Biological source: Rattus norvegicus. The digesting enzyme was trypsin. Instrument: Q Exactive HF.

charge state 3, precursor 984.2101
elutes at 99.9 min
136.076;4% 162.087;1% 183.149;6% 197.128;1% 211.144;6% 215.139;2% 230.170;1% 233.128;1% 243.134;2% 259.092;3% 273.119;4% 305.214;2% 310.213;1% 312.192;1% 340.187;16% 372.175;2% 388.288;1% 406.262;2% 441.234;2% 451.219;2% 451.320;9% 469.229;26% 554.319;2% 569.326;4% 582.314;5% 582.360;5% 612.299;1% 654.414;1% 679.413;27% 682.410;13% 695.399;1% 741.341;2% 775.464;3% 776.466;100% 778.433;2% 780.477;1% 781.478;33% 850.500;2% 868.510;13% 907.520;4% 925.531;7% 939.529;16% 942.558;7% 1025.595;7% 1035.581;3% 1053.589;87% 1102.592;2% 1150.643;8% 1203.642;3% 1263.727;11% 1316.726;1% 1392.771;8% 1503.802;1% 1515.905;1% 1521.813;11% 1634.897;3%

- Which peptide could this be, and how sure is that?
  #1 (+304.21)-TYLVSGQPLEEIITYYPPMK(+304.21) - 0.99

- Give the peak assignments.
  136.076 = immonium Y | 183.149 = int PL-CO | 197.128 = int IT-H2O | 211.144 = int PL | 215.139 = int IT | 243.134 = int LE | 259.092 = int EE | 273.119 = int SGQ | 305.214 = intact tag | 340.187 = int PLE | 372.175 = int LEE | 406.262 = b1+ | 451.320 = y1+ | 469.229 = int PLEE | 569.326 = b2+ | 582.314 = int PLEEI | 582.360 = y2+ | 654.414 = a3+ | 679.413 = y3+ | 682.410 = b3+ | 695.399 = int PLEEII | 776.466 = y4+ | 781.478 = b4+ | 850.500 = b5-H2O+ | 868.510 = b5+ | 907.520 = b6-H2O+ | 925.531 = b6+ | 939.529 = y5+ | 1025.595 = a7+ | 1035.581 = b7-H2O+ | 1053.589 = b7+ | 1102.592 = y6+ | 1150.643 = b8+ | 1203.642 = y7+ | 1263.727 = b9+ | 1316.726 = y8+ | 1392.771 = b10+ | 1503.802 = b11-H2O+ | 1521.813 = b11+ | 1634.897 = b12+

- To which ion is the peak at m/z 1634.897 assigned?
  m/z 1634.897 is due to b12+, that is, the first 12 residues (TYLVSGQPLEEI), charge 1+.